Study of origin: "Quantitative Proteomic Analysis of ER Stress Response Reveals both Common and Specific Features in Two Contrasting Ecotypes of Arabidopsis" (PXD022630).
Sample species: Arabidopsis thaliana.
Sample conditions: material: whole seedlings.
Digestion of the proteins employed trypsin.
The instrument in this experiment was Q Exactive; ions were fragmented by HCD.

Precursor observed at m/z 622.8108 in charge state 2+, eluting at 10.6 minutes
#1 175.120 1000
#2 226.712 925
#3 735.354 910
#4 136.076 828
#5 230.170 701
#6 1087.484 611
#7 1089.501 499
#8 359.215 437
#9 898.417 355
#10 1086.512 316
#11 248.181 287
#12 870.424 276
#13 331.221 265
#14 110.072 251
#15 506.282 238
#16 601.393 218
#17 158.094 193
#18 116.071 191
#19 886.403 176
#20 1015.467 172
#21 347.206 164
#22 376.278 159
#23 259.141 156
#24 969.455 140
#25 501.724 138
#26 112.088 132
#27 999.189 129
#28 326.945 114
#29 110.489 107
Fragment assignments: 175.120 [y1 +R]; 347.206 [y3 +AT]; 886.403 [y7]; 359.215 [b1 +[+229.1629]-E]; 506.282 [b2 +F]; 735.354 [b4 +DN]; 898.417 [b5 +Y]; 969.455 [b6 +A]; 158.094 [y1-NH3]; 259.141 [y2-NH3]; 331.221 [a1]; 870.424 [a5]; 112.088 [Imm-R-NH3]; 136.076 [Imm-Y]; 230.170 [intact tag]
Best hit: [+229.1629]-EFDNYATR
Confidence: fairly confident, 90%
Calculated monoisotopic mass: 1243.6036 Da
Mass error: +2.8 ppm
Share of listed intensity explained: 59%
Bonds covered: 6 of 7
Order not fixed by the main ion series: D3-N4